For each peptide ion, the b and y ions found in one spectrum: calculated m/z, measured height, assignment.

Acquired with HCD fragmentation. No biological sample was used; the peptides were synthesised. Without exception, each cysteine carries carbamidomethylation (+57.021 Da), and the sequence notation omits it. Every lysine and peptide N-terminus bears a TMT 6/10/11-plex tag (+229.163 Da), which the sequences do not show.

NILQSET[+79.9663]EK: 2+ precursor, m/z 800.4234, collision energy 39
344.213   789 "b1"
376.276   999 "y1"
457.297   609 "b2"
505.318   280 "y2"
570.381   420 "b3"
698.440   300 "b4"
785.472   90 "b5"
914.514   90 "b6"

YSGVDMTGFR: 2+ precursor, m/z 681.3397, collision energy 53
175.119   999 "y1"
322.187   70 "y2"
379.209   120 "y3"
393.234   410 "b1"
480.257   330 "y4"
537.287   579 "b3"
611.297   210 "y5"
636.355   150 "b4"
751.382   500 "b5"
882.423   20 "b6"

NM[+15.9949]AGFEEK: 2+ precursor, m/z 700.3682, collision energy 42
344.213   999 "b1"
376.276   799 "y1"
491.249   120 "b2"
505.318   569 "y2"
619.307   50 "b4"
634.361   360 "y3"
766.376   40 "b5"
781.429   180 "y4"
838.451   400 "y5"
895.418   30 "b6"
909.488   380 "y6"
1024.461   30 "b7"

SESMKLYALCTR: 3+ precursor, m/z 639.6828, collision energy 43
175.119   999 "y1"
276.167   200 "y2"
317.202   260 "b1"
436.197   140 "y3"
446.245   390 "b2"
511.291   779 "b5++"
533.277   340 "b3"
549.281   170 "y4"
567.833   819 "b6++"
620.318   270 "y5"
627.366   100 "y8++"
649.365   819 "b7++"
664.317   180 "b4"
684.883   500 "b8++"
692.886   50 "y9++"
736.402   120 "y10++"
741.426   90 "b9++"
783.382   280 "y6"
871.965   100 "b11++"
896.466   220 "y7"

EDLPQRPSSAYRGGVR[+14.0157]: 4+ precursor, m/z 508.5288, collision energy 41
189.135   240 "y1"
279.677   10 "y5++"
288.203   20 "y2"
345.224   40 "y3"
355.193   10 "y10+++"
359.213   100 "b1"
361.209   20 "y6++"
396.727   10 "y7++"
402.246   330 "y4"
407.227   10 "y11+++"
440.243   30 "y8++"
474.240   999 "b2"
482.264   120 "y13+++"
483.759   90 "y9++"
484.772   70 "b6++"
519.958   559 "y14+++"
532.286   579 "y10++"
543.956   30 "b12+++"
558.301   70 "y15+++"
576.814   30 "b8++"
581.971   30 "b14+++"
587.324   390 "b3"
610.336   10 "y11++"
614.994   10 "b15+++"
620.330   130 "b9++"
655.849   100 "b10++"
684.377   20 "b4"
722.892   20 "y13++"
737.380   20 "b11++"
812.435   30 "b5"

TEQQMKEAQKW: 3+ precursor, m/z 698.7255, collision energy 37
205.097   135 "y1"
331.218   567 "b1"
460.260   702 "b2"
562.355   621 "y2"
588.319   459 "b3"
602.842   567 "b6++"
624.379   216 "y6++"
667.363   999 "b7++"
689.899   432 "y7++"
690.414   810 "y3"
702.881   351 "b8++"
716.378   864 "b4"
753.929   351 "y8++"
761.451   837 "y4"
766.911   405 "b9++"
817.958   378 "y9++"
847.418   513 "b5"
882.479   351 "y10++"
890.493   648 "y5"
1333.719   270 "b7"

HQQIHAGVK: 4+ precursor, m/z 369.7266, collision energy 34
184.118   130 "b1++"
248.147   50 "b2++"
291.835   130 "b5+++"
312.177   330 "b3++"
315.514   40 "b6+++"
334.521   50 "b7+++"
367.229   210 "b1"
368.719   120 "b4++"
370.734   100 "y5++"
376.276   999 "y1"
437.248   280 "b5++"
472.767   50 "b6++"
475.344   190 "y2"
495.288   90 "b2"
501.278   110 "b7++"
532.366   390 "y3"
603.403   160 "y4"
623.346   200 "b3"
736.430   190 "b4"

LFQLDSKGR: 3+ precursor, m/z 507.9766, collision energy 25
175.119   20 "y1"
295.203   10 "y3++"
338.719   999 "y4++"
343.254   30 "b1"
396.232   30 "y5++"
490.323   20 "b2"
590.338   50 "y8++"
618.381   40 "b3"
645.895   30 "b7++"
674.405   50 "b8++"
731.465   20 "b4"
846.492   260 "b5"

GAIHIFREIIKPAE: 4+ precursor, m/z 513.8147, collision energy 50
120.081   90 "imm. F"
148.060   120 "y1"
219.098   140 "y2"
287.192   260 "b1"
304.690   330 "b4++"
316.150   140 "y3"
342.213   20 "b7+++"
358.229   999 "b2"
361.232   70 "b5++"
385.228   40 "b8+++"
434.766   20 "b6++"
471.313   809 "b3"
512.816   110 "b7++"
577.338   160 "b8++"
579.703   10 "b11+++"
608.372   260 "b4"
633.880   50 "b9++"
666.398   10 "y9++"
673.408   60 "y4"
690.422   20 "b10++"
721.456   50 "b5"
722.940   20 "y10++"
868.524   20 "b6"

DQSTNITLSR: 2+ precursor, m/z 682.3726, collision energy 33
175.119   889 "y1"
262.151   150 "y2"
345.197   989 "b1"
375.235   100 "y3"
473.256   350 "b2"
476.283   240 "y4"
560.288   180 "b3"
589.367   100 "y5"
661.335   330 "b4"
703.410   120 "y6"
775.378   819 "b5"
804.457   160 "y7"
888.462   639 "b6"
891.489   350 "y8"
989.510   509 "b7"
1019.548   999 "y9"
1102.594   270 "b8"
1189.626   410 "b9"

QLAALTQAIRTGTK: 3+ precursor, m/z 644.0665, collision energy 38
358.229   999 "b1"
376.276   200 "y1"
471.313   400 "b2"
534.345   400 "y3"
542.350   400 "b3"
613.387   599 "b4"
635.393   799 "y4"
648.404   200 "b10++"
694.925   200 "y11++"
726.471   400 "b5"
730.443   599 "y12++"
786.985   999 "y13++"